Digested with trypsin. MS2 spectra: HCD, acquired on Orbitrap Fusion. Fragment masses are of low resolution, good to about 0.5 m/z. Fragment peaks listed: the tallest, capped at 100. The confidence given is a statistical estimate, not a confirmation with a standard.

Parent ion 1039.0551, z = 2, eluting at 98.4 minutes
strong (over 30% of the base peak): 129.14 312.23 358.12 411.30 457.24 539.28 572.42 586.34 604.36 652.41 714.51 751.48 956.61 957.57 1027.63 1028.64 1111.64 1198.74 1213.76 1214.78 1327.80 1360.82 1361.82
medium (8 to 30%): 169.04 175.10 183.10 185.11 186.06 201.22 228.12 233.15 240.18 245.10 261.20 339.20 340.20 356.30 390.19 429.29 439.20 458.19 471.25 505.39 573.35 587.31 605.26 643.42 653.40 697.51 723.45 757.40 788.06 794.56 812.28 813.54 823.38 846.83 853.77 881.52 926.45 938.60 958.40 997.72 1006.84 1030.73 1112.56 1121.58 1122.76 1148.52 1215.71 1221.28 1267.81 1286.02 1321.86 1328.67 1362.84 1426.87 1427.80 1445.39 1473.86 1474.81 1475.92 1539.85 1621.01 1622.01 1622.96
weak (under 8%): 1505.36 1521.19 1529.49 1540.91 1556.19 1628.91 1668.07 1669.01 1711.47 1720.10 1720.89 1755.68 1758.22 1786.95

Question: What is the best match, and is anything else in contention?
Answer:
* EDLVFIFWAPESAPLKSK | 0.99

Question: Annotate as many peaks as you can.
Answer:
m/z 956.61: y9
m/z 586.34: b5-H2O
m/z 1027.63: y10
m/z 1360.82: y12
m/z 957.57: y9 M+1
m/z 1361.82: y12 M+1
m/z 1213.76: y11
m/z 572.42: y5
m/z 358.12: b3
m/z 1214.78: y11 M+1
m/z 457.24: b4
m/z 129.14: y1-H2O
m/z 604.36: b5
m/z 245.10: b2
m/z 1473.86: y13
m/z 1474.81: y13 M+1
m/z 573.35: y5 M+1
m/z 1621.01: y14
m/z 1121.58: b9
m/z 1622.01: y14 M+1
m/z 439.20: b4-H2O
m/z 587.31: b5-H2O M+1
m/z 938.60: y9-H2O
m/z 643.42: y6
m/z 1122.76: b9 M+1
m/z 458.19: b4 M+1
m/z 429.29: a4
m/z 228.12: b2-NH3
m/z 1720.10: y15